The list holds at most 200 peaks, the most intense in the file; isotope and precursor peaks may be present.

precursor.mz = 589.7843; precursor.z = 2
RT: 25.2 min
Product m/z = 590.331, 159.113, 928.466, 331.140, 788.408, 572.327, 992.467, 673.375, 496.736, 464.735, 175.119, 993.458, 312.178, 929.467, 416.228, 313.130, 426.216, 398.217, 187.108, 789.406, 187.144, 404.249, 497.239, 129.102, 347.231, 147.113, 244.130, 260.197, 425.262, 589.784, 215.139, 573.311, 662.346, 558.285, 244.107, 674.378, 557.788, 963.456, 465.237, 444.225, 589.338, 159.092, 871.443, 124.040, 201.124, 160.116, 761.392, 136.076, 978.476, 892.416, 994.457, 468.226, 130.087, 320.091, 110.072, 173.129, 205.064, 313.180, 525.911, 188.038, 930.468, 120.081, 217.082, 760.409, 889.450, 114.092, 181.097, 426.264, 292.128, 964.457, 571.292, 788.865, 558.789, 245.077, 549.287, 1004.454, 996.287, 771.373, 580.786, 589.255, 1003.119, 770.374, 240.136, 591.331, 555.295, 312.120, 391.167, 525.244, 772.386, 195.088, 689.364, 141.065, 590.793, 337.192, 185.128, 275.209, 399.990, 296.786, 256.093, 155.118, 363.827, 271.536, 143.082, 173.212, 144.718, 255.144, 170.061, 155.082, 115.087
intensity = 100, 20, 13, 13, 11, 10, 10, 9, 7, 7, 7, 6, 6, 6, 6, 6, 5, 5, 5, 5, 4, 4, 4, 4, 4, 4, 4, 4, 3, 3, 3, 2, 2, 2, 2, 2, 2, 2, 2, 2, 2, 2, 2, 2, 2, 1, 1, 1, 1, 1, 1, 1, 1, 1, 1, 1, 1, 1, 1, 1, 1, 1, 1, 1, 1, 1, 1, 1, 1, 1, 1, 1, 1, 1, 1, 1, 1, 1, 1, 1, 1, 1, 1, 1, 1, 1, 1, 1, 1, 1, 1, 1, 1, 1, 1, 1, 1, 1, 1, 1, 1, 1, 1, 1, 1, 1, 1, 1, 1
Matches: {"SVGM[+15.9949]DTFIHR": 0.99}
Modified residues: oxidation on M4; Elemental formula: C50H79N15O16S; Calculated monoisotopic mass: 1177.5550 Da; Cleavages seen: 8 of 9; Species: Homo sapiens; Precursor neutral mass: 1177.554 Da; Stretches of unproven order: S1-V2
Explained peaks: 175.12: y1 | 312.18: y2 | 425.26: y3 | 572.33: y4 | 673.38: y5 | 337.19: y5^2 | 788.41: y6 | 468.23: y7^2 | 992.47: y8 | 496.74: y8^2 | 187.11: b2 | 244.13: b3 | 391.17: b4 | 1004.45: b9 | 771.37: y6-17 | 871.44: y7-64 | 928.47: y8-64 | 464.74: y8-64^2 | 159.11: a2 | 557.79: parent-64^2 | 580.79: parent-18^2 | 589.78: parent^2 | 205.06: int. GM[+15.9949] | 217.08: int. DT | 320.09: int. GM[+15.9949]D | 398.22: int. FIH | 110.07: imm H | 120.08: imm F | 160.12: a2 iso1 | 313.18: y2 iso1 | 426.26: y3 iso1 | 465.24: y8-64^2 iso1 | 497.24: y8^2 iso1 | 558.29: parent-64^2 iso1 | 558.79: parent-64^2 iso2 | 674.38: y5 iso1 | 789.41: y6 iso1 | 929.47: y8-64 iso1 | 930.47: y8-64 iso2

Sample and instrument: The sample was taken from Homo sapiens. Fragmentation | HCD.